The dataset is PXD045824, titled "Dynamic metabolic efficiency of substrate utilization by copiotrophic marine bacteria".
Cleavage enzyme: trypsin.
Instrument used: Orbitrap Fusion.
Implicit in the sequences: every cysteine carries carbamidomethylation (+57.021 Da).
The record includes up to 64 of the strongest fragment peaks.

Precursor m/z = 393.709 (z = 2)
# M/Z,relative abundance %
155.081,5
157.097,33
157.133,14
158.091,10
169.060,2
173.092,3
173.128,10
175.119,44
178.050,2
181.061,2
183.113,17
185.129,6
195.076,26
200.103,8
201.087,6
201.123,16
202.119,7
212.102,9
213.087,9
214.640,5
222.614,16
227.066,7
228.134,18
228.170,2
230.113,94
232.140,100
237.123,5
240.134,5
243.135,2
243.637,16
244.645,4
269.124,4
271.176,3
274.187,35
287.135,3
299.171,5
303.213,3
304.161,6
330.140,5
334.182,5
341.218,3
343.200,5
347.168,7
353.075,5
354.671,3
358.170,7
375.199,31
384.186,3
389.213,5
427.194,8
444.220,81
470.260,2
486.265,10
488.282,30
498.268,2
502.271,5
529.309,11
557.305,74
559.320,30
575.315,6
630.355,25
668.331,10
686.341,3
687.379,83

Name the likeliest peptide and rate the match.
TQLPDGR - 0.99

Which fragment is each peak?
{"y2": 232.140, "b2": 230.113, "y4": 444.220, "y5": 557.305, "y1": 175.119, "y4^2": 222.614, "y6-NH3": 668.331, "y1-NH3": 158.091, "b2-NH3": 213.087, "b2-H2O": 212.102, "y4-NH3": 427.194, "y3": 347.168, "a2": 202.119, "b3": 343.200, "y3-NH3": 330.140, "y6-H2O^2": 334.182}
Likely also present: VGAAIAER, 2+, precursor 393.73. Ions: b2 157.097, b3 228.134, b4 299.171, y2 304.161, y3 375.199, y4 488.282, y5 559.320, y6 630.355, y7 687.379